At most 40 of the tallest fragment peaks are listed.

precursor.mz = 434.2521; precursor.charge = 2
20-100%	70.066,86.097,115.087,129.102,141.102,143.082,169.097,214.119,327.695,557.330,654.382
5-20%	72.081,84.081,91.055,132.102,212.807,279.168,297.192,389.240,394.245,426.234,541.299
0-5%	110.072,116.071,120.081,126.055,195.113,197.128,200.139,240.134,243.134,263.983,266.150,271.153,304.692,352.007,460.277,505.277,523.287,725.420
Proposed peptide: AAAPPAKEI - confident
Modified residues: none
Elemental formula: C39H66N10O12
Error: +4.0 ppm
Intensity explained: 87%
Backbone bonds with an ion: 6 of 8
Protein match: Serine/threonine-protein kinase PLK1 (PLK1, P53350)
Organism: Homo sapiens
Measured neutral mass: 866.490 Da
Annotation: b2 143.082; y6²⁺ 327.695; y6 654.382; internal-AP 169.097; imm P 70.066; a2 115.087; y5 557.330; internal-AP-CO 141.102; imm L/I 86.097; b3 214.119; imm K-NH3 84.081; internal-PAK 297.192; internal-PPAK 394.245; internal-PAKE 426.234; y1 132.102; y5²⁺ 279.168; y3 389.240; internal-PPAKE 523.287; internal-APP 266.150; internal-AAP 240.134; y7 725.420; y2-H2O 243.134; internal-AK 200.139; internal-PP 195.113; y4 460.277

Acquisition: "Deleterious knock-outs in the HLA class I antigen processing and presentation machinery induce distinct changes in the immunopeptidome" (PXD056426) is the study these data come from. Sample source (organism): Homo sapiens. HLA-I complexes immunoprecipitated with cross-linked W6/32 antibody from 10^8 cells, C18 desalting, iRT spike-in; Easy-nLC 1200 with 450 mm C18 column, 120 min gradient, Q Exactive HF-X, DDA Top20 and DIA. Experimental condition: strain: HAP1; material: cultured cells; extract: HLA class I immunopeptides (W6/32 immunoprecipitation). The workflow contained no protease digestion step. The data were collected using HCD fragmentation.